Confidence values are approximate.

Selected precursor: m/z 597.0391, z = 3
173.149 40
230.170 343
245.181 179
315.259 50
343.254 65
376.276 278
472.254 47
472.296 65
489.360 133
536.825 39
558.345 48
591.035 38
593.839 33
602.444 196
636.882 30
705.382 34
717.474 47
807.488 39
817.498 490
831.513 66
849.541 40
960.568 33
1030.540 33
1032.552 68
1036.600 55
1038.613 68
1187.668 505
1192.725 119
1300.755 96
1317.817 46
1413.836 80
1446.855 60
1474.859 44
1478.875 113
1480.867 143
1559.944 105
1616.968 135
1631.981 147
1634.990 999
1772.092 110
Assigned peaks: 230.170 tag ion; 245.181 y2++; 315.259 a1; 343.254 b1; 376.276 y1; 472.296 b2; 489.360 y2; 536.825 b5++; 591.035 precursor-H2O+++; 602.444 y3; 717.474 y4; 831.513 y5; 1187.668 b6; 1300.755 b7; 1317.817 y7; 1413.836 b8; 1446.855 y8
Rank 1: (tmt)-LEK(tmt)ENDLLK(tmt) 0.99
Modifications: a TMT 6/10/11-plex tag on the N-terminus, a TMT 6/10/11-plex tag on K3 and a TMT 6/10/11-plex tag on K9
Calculated mass: 1788.0965 Da
Backbone bonds with an ion: 7 of 8
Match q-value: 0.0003
From protein: Calcium-binding and coiled-coil domain-containing protein 2 (CALCOCO2, A0A8C0LWK6)
Residues: 331-339
Measured neutral mass: 1788.095 Da

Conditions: The sample under study is from Canis lupus familiaris. Recorded for this sample: strain: MDCK-II. Cleaved with trypsin. Instrument = Orbitrap Fusion Lumos.